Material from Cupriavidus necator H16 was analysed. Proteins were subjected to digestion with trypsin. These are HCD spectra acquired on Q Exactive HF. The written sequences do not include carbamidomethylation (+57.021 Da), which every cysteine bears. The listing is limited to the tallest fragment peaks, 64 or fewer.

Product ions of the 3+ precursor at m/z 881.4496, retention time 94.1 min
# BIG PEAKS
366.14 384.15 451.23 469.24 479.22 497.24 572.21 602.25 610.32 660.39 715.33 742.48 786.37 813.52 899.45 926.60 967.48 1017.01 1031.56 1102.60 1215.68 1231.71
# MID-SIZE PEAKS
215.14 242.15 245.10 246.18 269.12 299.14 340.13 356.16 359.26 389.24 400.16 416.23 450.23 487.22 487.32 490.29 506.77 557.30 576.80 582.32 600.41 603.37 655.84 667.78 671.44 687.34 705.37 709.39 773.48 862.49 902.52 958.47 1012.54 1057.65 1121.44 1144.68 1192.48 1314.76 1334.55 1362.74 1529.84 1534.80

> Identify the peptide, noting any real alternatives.
(-17.03)-QGNTLIVPGNMGDMSSMIAAALQIVK
Conf.: almost certain, 99%

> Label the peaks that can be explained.
* 246.18 = y2
* 359.26 = y3
* 487.32 = y4
* 600.41 = y5
* 671.44 = y6
* 742.48 = y7
* 813.52 = y8
* 926.60 = y9
* 1057.65 = y10
* 1144.68 = y11
* 1231.71 = y12
* 1362.74 = y13
* 1534.80 = y15
* 967.48 = y19++
* 1017.01 = y20++
* 384.15 = b4
* 497.24 = b5
* 610.32 = b6
* 709.39 = b7
* 958.47 = y19-H2O++
* 366.14 = b4-H2O
* 479.22 = b5-H2O
* 356.16 = a4
* 469.24 = a5
* 582.32 = a6
* 215.14 = internal TL
* 242.15 = internal LQ
* 269.12 = internal PGN
* 400.16 = internal PGNM
* 572.21 = internal PGNMGD